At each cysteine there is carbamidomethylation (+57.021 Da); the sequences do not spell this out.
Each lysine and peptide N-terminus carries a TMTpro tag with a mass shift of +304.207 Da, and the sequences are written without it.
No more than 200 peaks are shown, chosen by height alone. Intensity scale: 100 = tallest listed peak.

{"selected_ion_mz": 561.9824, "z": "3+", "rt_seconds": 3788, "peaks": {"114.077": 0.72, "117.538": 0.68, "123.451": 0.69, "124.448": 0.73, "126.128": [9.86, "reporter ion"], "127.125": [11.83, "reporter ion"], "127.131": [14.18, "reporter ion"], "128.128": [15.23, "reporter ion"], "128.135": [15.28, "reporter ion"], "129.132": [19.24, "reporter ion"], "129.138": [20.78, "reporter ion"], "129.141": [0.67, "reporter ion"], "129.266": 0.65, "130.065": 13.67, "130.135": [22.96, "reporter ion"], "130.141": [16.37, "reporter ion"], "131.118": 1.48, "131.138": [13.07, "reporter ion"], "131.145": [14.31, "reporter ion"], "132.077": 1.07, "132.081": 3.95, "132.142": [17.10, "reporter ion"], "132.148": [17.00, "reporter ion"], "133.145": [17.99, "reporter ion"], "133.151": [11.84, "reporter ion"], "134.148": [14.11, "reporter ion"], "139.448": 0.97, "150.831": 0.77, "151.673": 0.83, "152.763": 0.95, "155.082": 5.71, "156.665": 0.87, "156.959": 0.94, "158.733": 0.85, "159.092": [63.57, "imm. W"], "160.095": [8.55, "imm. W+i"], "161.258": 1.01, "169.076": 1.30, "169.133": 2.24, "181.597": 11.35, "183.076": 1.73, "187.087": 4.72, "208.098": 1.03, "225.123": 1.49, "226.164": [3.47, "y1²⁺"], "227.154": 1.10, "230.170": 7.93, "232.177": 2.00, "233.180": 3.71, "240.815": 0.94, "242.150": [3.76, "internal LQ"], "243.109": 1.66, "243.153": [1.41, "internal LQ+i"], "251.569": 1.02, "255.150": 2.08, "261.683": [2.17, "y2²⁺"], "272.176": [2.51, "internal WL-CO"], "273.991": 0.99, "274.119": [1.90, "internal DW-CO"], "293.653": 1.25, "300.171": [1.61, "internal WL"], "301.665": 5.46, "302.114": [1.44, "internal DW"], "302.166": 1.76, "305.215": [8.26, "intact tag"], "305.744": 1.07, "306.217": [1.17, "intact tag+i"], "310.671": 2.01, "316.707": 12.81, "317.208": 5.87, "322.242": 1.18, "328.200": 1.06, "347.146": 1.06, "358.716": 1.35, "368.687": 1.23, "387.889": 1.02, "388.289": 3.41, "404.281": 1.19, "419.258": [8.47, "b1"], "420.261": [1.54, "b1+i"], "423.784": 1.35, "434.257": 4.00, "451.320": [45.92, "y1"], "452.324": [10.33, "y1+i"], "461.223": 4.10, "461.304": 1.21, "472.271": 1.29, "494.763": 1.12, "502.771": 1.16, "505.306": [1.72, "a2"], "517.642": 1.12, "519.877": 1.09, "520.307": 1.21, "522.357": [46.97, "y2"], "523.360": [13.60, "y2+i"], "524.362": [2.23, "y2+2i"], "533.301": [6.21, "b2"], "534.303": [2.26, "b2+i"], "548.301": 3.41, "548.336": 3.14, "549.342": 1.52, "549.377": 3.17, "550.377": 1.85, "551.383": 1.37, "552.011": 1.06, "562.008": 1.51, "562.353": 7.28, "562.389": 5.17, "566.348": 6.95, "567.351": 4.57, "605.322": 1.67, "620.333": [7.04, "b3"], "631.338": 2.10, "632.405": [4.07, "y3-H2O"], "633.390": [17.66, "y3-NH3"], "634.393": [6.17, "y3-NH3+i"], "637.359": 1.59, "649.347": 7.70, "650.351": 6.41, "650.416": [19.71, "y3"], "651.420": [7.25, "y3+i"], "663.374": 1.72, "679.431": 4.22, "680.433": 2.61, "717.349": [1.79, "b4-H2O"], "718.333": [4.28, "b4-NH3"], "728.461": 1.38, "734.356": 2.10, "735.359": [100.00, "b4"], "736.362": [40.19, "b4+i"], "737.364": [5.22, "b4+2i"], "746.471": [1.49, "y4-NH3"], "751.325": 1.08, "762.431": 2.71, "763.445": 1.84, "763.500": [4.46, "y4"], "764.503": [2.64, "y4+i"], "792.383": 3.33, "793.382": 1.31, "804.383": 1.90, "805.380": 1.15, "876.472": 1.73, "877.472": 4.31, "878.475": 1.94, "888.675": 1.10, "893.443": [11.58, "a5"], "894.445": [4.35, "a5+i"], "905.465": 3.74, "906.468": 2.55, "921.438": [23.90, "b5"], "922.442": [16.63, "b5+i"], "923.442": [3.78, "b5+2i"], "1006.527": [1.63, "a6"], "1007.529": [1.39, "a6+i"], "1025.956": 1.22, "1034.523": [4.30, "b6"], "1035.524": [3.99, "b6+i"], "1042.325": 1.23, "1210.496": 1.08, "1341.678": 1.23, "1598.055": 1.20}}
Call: NNSDWLQAK
Match probability: 99%
Modifications: only the fixed ones
Elemental formula: C62[13C]14H120N16[15N]4O22
Precursor mass error: +1.0 ppm
Protein: NAD-capped RNA hydrolase NUDT12 (Nudt12, Q9DCN1)
Measured neutral mass: 1682.925 Da

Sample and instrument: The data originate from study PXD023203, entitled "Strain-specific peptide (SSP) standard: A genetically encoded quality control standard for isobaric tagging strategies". Species: Mus musculus. Experimental condition: material: liver; mixed channels: liver from 8 mouse strains (129S1/SvImJ, A/J, C57BL/6J, CAST/EiJ, NOD/ShiLtJ, NZO/HlLtJ, PWK/PhJ, WSB/EiJ). Peptides were generated by digestion with trypsin. MS/MS on Orbitrap Eclipse, fragmentation by HCD.